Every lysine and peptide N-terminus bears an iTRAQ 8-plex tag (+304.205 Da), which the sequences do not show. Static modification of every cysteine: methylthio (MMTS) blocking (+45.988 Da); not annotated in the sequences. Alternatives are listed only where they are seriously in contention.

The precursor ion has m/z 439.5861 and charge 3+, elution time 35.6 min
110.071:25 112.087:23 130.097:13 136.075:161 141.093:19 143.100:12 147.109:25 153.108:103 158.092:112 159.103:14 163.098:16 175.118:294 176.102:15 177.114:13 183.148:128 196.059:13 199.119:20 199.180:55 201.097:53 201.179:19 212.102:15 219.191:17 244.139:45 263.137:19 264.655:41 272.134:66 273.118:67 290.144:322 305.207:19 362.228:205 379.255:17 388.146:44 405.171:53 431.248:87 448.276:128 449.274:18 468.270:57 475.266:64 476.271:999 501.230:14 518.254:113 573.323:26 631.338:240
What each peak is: 175.118 -> y1 +R, 290.144 -> y2 +N(deam), 405.171 -> y3 +D, 518.254 -> y4 +L, 631.338 -> y5 +L, 362.228 -> b1 +G, 476.271 -> b2 +N, 573.323 -> b3 +P, 158.092 -> y1-NH3, 272.134 -> y2-H2O, 273.118 -> y2-NH3, 388.146 -> y3-NH3, 501.230 -> y4-NH3, 448.276 -> a2, 212.102 -> int. NP, 112.087 -> R-NH3 immonium
Putative peptide: GNPILLDN(deam)R
Posterior probability: 99%
Could also be: n/a
Theoretical neutral mass: 1315.7403 Da | Mass error: -2.9 ppm | Explained intensity: 71% | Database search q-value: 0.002 | Order not fixed by the main ion series: none

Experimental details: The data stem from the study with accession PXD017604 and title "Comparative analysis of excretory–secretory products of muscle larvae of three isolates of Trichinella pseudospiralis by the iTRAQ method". The sample is from Trichinella pseudospiralis. Sample conditions: material: excretory-secretory products of muscle larvae; time: muscle larva stage; isolates mixed: USA, Australia, Russia (2 channels each). Cleavage enzyme: trypsin. The measurements were made on Q Exactive.